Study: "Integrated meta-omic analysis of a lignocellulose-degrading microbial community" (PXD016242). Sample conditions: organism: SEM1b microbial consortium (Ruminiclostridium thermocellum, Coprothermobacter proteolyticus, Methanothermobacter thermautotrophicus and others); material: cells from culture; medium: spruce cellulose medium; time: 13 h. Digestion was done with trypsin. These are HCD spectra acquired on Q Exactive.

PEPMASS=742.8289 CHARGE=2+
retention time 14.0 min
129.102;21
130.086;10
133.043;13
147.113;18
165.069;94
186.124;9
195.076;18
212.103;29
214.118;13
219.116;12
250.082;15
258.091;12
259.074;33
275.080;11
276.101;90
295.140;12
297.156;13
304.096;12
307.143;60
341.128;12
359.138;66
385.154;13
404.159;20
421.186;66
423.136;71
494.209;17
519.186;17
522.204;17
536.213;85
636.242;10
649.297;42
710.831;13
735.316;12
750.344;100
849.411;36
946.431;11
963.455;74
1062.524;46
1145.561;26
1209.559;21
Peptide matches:
#1 M[+15.9949]QM[+15.9949]VNVTIDNC[+57.0215]K 0.99
Modified residues: oxidation on M1, oxidation on M3 and carbamidomethylation on C11
Chemical formula: C58H101N17O22S3
Calculated monoisotopic mass: 1483.6469 Da
Bonds covered: 10 of 11
Peak annotations: 750.34: y6, 276.10: b2, 536.21: y4, 963.46: y8, 423.14: b3, 421.19: y3, 359.14: b3-CH4SO, 307.14: y2, 1062.52: y9, 649.30: y5, 849.41: y7, 259.07: b2-NH3, 212.10: b2-CH4SO, 1145.56: y10-CH4SO, 129.10: y1-H2O, 1209.56: y10, 404.16: y3-NH3, 147.11: y1, 519.19: y4-NH3, 522.20: b4, 494.21: a4, 710.83: precursor-CH4SO(2+), 214.12: internal VN, 133.04: C(cam) immonium, 735.32: b6, 258.09: b2-H2O, 946.43: y8-NH3, 275.08: internal NC[+57.0215], 636.24: b5, 130.09: y1-NH3, 186.12: internal VN-CO